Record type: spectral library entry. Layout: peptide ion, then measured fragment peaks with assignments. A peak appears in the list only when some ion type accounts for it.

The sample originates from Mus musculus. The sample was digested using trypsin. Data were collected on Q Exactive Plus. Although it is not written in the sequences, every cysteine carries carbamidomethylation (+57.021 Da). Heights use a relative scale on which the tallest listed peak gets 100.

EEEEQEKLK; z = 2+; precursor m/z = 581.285
84.045 32 imm E-H2O
84.081 49 imm K-NH3
86.097 14 imm L/I
101.071 13 imm Q
102.055 61 a1
129.102 73 y1-H2O
130.086 32 y1-NH3
147.113 56 y1
231.098 45 a2
241.082 68 b2-H2O
258.107 12 int. EQ
259.092 39 b2
260.196 26 y2
370.124 22 b3-H2O
378.717 9 y6-H2O 2+
388.292 18 y3
443.237 18 y7-H2O 2+
499.165 10 b4-H2O
507.760 13 y8-H2O 2+
516.768 14 y8 2+
517.334 23 y4
572.281 100 parent-H2O 2+
628.369 19 y5-NH3
645.395 24 y5
756.272 8 b6-H2O
756.424 11 y6-H2O
774.430 29 y6
885.466 8 y7-H2O
903.478 36 y7
997.442 10 b8-H2O
Reliability: 0.99

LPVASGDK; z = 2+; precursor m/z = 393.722
70.066 99 imm P
72.081 26 imm V
84.081 25 imm K-NH3
86.097 83 imm L/I
88.040 7 imm D
129.102 20 y1-H2O
130.086 13 y1-NH3
147.113 20 y1
169.133 42 int. PV-CO
183.149 15 a2
197.128 23 int. PV
211.144 12 b2
268.166 5 int. PVA
319.162 7 y3
337.179 100 y7 2+
406.192 17 y4
477.230 58 y5
576.297 37 y6
673.350 23 y7
Reliability: 0.99

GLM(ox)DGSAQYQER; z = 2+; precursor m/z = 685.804
101.071 11 imm Q
102.055 38 imm E
143.118 28 a2
171.112 32 b2
175.119 65 y1
263.070 34 int. M(ox)D
304.161 9 y2
432.220 23 y3
595.284 57 y4
723.340 37 y5
794.377 54 y6
881.411 37 y7
938.427 73 y8
1053.458 100 y9
Reliability: 0.99

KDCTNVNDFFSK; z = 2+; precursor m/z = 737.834
120.081 100 imm F
129.102 98 y1-H2O
130.086 29 y1-NH3
147.112 54 y1
216.134 21 a2
226.118 21 b2-H2O
234.144 76 y2
244.129 8 b2
381.214 35 y3
528.282 40 y4
643.311 15 y5
718.318 19 b6
728.824 8 parent-H2O 2+
729.322 14 parent-NH3 2+
757.354 31 y6
856.410 8 y7
947.384 52 b8
970.455 19 y8
1071.500 18 y9
1094.448 19 b9
1231.535 20 y10
1241.507 16 b10
1346.565 40 y11
Reliability: 0.99